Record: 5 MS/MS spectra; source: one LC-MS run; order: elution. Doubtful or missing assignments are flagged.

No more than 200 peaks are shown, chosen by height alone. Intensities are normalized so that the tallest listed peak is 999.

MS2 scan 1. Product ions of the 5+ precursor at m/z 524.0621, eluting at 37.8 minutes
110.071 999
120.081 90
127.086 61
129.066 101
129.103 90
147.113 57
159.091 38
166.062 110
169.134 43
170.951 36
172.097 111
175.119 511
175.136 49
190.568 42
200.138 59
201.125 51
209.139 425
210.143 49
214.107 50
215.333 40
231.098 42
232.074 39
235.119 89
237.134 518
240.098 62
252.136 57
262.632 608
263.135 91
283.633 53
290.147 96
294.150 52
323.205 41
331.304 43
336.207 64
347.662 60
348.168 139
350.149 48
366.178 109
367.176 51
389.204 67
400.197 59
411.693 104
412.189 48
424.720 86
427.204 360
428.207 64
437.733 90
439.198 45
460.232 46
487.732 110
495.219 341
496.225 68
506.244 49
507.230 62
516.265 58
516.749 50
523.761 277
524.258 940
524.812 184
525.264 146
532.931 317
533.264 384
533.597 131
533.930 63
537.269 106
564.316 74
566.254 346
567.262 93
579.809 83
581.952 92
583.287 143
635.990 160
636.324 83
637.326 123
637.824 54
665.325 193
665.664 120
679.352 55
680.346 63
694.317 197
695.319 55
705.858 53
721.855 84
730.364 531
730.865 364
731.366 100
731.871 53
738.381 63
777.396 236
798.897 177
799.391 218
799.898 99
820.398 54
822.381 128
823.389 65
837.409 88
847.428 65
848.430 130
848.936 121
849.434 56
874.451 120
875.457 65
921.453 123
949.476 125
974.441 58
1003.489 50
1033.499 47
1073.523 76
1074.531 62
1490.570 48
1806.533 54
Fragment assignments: 175.119 y1 +R, 290.147 y2 +D, 427.204 y3 +H, 214.107 y3^2+, 262.632 y4^2+ +P, 680.346 y6 +GV, 777.396 y7 +P, 389.204 y7^2+, 874.451 y8 +P, 437.733 y8^2+, 579.809 y10^2+ +RQ, 637.326 y11^2+ +D, 730.364 y12^2+ +W, 798.897 y13^2+ +H, 532.931 y13^3+, 848.430 y14^2+ +V, 237.134 b2 +HV, 366.178 b3 +E, 495.219 b4 +E, 566.254 b5 +A, 283.633 b5^2+, 694.317 b6 +Q, 347.662 b6^2+, 822.381 b7 +Q, 411.693 b7^2+, 921.453 b8 +V, 665.325 b17^3+, 506.244 y4-H2O, 507.230 y4-NH3, 721.855 y12-NH3^2+, 348.168 b3-H2O, 1003.489 b9-NH3, 799.391 b13-NH3^2+, 209.139 a2, 235.119 int. PH, 252.136 int. PPG, 350.149 int. PHD, 400.197 int. DRQ, 110.071 Imm-H, 159.091 Imm-W, 210.143 a2 isotope, 263.135 y4^2+ isotope, 428.207 y3 isotope, 496.225 b4 isotope, 533.264 y13^3+ isotope, 533.597 y13^3+ 2nd isotope, 533.930 y13^3+ 3rd isotope, 567.262 b5 isotope, 637.824 y11^2+ isotope, 665.664 b17^3+ isotope, 695.319 b6 isotope, 730.865 y12^2+ isotope, 731.366 y12^2+ 2nd isotope, 731.871 y12^2+ 3rd isotope, 799.898 b13-NH3^2+ isotope, 823.389 b7 isotope, 848.936 y14^2+ isotope, 849.434 y14^2+ 2nd isotope, 875.457 y8 isotope
Leading candidate: HVEEAQQVVHWDRQPPGVPHDR (almost certain, 99%)
PTMs: none | Explained intensity: 68% | Bonds covered: 19 of 21 | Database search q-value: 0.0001 | Organism: Homo sapiens | Observed mass: 2615.274 Da

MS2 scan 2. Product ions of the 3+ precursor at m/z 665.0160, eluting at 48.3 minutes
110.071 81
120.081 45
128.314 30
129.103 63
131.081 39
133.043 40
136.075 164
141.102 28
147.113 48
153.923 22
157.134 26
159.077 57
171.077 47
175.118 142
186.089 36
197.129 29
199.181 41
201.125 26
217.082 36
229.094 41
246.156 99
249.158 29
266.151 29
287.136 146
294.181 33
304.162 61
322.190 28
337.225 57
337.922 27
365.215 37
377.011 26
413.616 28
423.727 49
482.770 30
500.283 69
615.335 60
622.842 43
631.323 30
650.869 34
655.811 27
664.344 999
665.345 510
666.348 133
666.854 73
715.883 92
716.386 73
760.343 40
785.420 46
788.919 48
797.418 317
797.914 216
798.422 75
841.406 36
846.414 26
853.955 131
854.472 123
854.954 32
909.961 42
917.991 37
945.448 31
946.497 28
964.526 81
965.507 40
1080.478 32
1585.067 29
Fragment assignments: 175.118 y1 +R, 304.162 y2 +E, 423.727 y6^2+, 622.842 y10^2+, 715.883 y12^2+ +VS, 797.418 y13^2+ +Y, 853.955 y14^2+ +I, 917.991 y15^2+ +Q, 946.497 y16^2+ +G, 159.077 b2 +TG, 287.136 b3 +Q, 909.961 b16^2+, 131.081 a2, 186.089 int. GQ, 136.075 Imm-Y, 716.386 y12^2+ isotope, 797.914 y13^2+ isotope, 798.422 y13^2+ 2nd isotope
Leading candidate: TGQIYVSGILDREKEER (almost certain, 99%)
PTMs: none | Explained intensity: 33% | Bonds covered: 9 of 16 | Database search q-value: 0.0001 | Organism: Homo sapiens | Observed mass: 1992.026 Da

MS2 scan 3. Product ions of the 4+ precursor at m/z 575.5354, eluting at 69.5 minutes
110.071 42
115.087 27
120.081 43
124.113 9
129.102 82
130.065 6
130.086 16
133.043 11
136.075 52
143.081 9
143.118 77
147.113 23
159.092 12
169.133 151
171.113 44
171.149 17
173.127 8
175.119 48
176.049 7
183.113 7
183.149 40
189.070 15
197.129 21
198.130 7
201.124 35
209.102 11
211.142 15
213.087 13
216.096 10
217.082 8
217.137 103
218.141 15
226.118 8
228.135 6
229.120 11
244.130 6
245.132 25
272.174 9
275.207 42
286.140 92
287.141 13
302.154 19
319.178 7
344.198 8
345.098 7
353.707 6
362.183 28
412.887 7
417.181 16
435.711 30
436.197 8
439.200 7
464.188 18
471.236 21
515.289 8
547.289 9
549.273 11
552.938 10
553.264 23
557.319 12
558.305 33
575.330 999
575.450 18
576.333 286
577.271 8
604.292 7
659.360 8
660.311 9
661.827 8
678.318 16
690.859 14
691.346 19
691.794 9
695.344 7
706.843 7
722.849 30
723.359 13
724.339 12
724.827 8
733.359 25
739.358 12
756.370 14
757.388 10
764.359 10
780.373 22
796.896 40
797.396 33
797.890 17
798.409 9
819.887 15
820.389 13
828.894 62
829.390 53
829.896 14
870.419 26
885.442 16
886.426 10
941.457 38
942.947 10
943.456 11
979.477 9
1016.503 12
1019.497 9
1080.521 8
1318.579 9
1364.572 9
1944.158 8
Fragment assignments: 147.113 y1 +K, 275.207 y2 +K, 979.477 y8, 1080.521 y9 +T, 722.849 y13^2+, 780.373 y14^2+ +D, 828.894 y15^2+ +P, 552.938 y15^3+, 885.442 y16^2+ +L, 942.947 y17^2+ +D, 245.132 b2 +IM, 302.154 b3 +G, 129.102 y1-H2O, 130.086 y1-NH3, 690.859 y13-CH4SO^2+, 796.896 y15-CH4SO^2+, 819.887 y15-H2O^2+, 1019.497 y19-NH3^2+, 217.137 a2, 286.140 int. GLD, 417.181 int. MGLD, 464.188 int. PDGGH, 577.271 int. PDGGHL, 110.071 Imm-H, 120.081 Imm-F, 218.141 a2 isotope, 287.141 int. GLD isotope, 797.396 y15-CH4SO^2+ isotope, 820.389 y15-H2O^2+ isotope, 829.390 y15^2+ isotope, 829.896 y15^2+ 2nd isotope, 943.456 y17^2+ isotope
Leading candidate: IMGLDLPDGGHLTHGFM(ox)TDKK (almost certain, 99%)
PTMs: oxidation on M17 | Explained intensity: 27% | Bonds covered: 11 of 20 | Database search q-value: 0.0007 | Organism: Homo sapiens | Observed mass: 2298.112 Da

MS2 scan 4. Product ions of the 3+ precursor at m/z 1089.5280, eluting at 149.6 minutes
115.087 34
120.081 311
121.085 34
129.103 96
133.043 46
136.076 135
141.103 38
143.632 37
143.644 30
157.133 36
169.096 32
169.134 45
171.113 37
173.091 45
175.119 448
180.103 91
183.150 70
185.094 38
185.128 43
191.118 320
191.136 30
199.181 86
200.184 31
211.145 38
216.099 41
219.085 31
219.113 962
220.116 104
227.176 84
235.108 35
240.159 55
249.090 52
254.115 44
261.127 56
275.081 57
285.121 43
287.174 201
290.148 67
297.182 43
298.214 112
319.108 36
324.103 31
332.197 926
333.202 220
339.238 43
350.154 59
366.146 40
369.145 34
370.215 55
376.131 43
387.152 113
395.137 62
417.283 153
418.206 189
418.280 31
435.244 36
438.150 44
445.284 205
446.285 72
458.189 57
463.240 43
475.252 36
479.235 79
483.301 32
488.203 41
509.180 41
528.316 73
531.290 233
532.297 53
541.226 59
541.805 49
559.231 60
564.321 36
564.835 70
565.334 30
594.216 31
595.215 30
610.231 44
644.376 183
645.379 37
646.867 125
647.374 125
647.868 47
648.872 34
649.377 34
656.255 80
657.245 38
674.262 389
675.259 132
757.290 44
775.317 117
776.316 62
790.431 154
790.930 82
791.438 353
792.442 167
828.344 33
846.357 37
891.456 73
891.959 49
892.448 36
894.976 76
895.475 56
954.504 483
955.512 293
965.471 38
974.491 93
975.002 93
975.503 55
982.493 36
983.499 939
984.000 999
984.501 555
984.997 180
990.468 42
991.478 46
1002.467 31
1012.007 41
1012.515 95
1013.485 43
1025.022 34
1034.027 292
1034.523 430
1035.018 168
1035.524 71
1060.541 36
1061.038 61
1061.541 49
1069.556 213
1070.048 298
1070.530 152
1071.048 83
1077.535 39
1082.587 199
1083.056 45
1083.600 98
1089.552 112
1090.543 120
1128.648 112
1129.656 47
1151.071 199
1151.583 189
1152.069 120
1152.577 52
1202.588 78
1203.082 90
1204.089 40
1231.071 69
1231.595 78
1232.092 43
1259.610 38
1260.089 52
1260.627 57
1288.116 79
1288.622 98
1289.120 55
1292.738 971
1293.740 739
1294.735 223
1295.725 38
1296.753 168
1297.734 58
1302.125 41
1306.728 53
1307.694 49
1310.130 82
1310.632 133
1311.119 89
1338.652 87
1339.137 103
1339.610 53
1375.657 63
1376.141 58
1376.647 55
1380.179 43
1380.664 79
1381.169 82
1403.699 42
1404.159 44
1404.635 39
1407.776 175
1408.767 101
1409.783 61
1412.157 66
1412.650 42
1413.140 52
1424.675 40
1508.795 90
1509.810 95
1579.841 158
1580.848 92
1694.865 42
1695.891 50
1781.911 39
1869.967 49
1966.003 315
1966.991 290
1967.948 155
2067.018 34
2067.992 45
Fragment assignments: 175.119 y1 +R, 290.148 y2 +D, 418.206 y3 +Q, 531.290 y4 +I, 644.376 y5 +I, 791.438 y6 +F, 954.504 y7 +Y, 1082.587 y8 +K, 541.805 y8^2+, 1292.738 y10 +PL, 646.867 y10^2+, 1407.776 y11 +D, 1508.795 y12 +T, 1579.841 y13 +A, 790.431 y13^2+, 219.113 b2 +FA, 332.197 b3 +L, 445.284 b4 +L, 974.491 y17-NH3^2+, 1025.022 y18-NH3^2+, 1060.541 y19-NH3^2+, 528.316 b5-CH4SO, 191.118 a2, 157.133 int. AL-CO, 173.091 int. AT, 183.150 int. PL-CO, 185.094 int. PS, 185.128 int. AL, 199.181 int. LL-CO, 211.145 int. PL, 216.099 int. TN, 227.176 int. LL, 235.108 int. YA, 249.090 int. M(ox)T, 261.127 int. LM(ox), 275.081 int. NC(cam), 298.214 int. ALL, 324.103 int. C(cam)Y, 339.238 int. PLK, 376.131 int. TNC(cam), 395.137 int. C(cam)YA, 509.180 int. NC(cam)YA, 120.081 Imm-F, 133.043 Imm-C(cam), 136.076 Imm-Y, 121.085 Imm-F isotope, 200.184 int. LL-CO isotope, 220.116 b2 isotope, 333.202 b3 isotope, 446.285 b4 isotope, 532.297 y4 isotope, 645.379 y5 isotope, 647.374 y10^2+ isotope, 790.930 y13^2+ isotope, 792.442 y6 isotope, 955.512 y7 isotope, 1061.038 y19-NH3^2+ isotope, 1061.541 y19-NH3^2+ 2nd isotope, 1083.600 y8 isotope, 1293.740 y10 isotope, 1294.735 y10 2nd isotope, 1408.767 y11 isotope, 1509.810 y12 isotope, 1580.848 y13 isotope
Leading candidate: FALLM(ox)TNC(cam)YATPSSNATDPLKYFIIQDR (highly likely, 90%)
PTMs: oxidation on M5 and carbamidomethylation on C8 | Explained intensity: 45% | Bonds covered: 15 of 27 | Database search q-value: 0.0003 | Organism: Homo sapiens | Observed mass: 3265.562 Da

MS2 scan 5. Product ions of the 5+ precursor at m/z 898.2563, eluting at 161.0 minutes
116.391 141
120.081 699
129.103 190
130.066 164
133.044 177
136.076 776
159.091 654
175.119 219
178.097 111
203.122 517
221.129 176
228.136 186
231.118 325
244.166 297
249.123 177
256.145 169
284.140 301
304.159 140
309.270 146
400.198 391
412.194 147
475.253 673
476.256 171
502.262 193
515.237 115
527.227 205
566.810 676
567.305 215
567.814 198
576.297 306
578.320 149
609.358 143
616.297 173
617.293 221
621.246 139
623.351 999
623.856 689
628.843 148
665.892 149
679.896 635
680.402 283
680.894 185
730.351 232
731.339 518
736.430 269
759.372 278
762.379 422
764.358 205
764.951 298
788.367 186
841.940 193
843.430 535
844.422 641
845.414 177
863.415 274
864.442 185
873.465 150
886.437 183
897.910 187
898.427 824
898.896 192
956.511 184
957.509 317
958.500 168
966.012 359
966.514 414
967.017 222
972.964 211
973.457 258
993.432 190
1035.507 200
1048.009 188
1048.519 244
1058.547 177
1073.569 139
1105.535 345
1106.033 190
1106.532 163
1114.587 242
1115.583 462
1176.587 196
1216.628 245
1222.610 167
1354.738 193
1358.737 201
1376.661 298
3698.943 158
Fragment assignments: 175.119 y1 +R, 304.159 y2 +E, 764.358 y6, 863.415 y7 +V, 1176.587 y11, 841.940 y15^2+, 1048.009 y18^2+ +PWE, 1105.535 y19^2+ +D, 400.198 b3 +WVN, 845.414 y7-H2O, 228.136 int. VAG, 412.194 int. PWQ, 527.227 int. PWQD, 120.081 Imm-F, 136.076 Imm-Y, 159.091 Imm-W, 1048.519 y18^2+ isotope, 1106.033 y19^2+ isotope, 1106.532 y19^2+ 2nd isotope
Leading candidate: WVNLPEESLLRPAYVVPWQDPWEPFYVAGGKVPTFDER (about even, 60%)
Observed mass: 4486.245 Da

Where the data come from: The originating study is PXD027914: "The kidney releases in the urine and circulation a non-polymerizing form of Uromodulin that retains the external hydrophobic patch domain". Biological source: Homo sapiens. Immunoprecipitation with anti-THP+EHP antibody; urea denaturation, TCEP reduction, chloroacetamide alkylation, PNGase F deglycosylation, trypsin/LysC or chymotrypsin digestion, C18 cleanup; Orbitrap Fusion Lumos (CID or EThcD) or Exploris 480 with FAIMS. Sample details: material: urine; method: Orbitrap Exploris 480, FAIMS 3 compensation voltages, 180 min gradient. Protein cleavage by trypsin. Note that fragmentation was by HCD.